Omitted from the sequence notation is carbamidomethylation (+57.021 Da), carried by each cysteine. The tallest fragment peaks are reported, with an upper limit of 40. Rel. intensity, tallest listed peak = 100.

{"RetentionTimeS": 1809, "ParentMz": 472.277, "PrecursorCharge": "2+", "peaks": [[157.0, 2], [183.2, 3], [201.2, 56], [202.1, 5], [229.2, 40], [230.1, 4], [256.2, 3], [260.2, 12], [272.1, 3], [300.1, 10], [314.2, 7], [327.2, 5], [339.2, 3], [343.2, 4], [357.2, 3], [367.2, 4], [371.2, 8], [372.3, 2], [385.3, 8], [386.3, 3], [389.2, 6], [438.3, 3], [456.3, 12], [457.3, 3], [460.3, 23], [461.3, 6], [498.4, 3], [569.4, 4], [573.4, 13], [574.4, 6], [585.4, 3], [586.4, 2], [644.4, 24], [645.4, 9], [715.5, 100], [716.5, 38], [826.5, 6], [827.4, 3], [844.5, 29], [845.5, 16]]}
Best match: VEAAIAELK, 99%
PTMs: none
Formula: C42H74N10O14
Theoretical neutral mass: 942.5386 Da
Observed mass: 942.539 Da
Residues whose order the peaks leave open: L8-K9
Labelled peaks: y2 at 260.2, y3 at 389.2, y4 at 460.3, y5 at 573.4, y6 at 644.4, y7 at 715.5, y8 at 844.5, b2 at 229.2, b3 at 300.1, y8-H2O at 826.5, a2 at 201.2, a3 at 272.1, a5 at 456.3, y4 13C at 461.3, y5 13C at 574.4, y6 13C at 645.4, y7 13C at 716.5, y8 13C at 845.5

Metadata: Recorded for this sample: organism: enrichment culture (Acetobacterium wieringae and Comamonas sp.); material: cells; medium: H2/bicarbonate minimal medium; treatment: isoprene; time: 10 days. Cleaved with trypsin. Measured on Orbitrap Fusion Lumos (HCD). Fragment masses are of low resolution, good to about 0.5 m/z.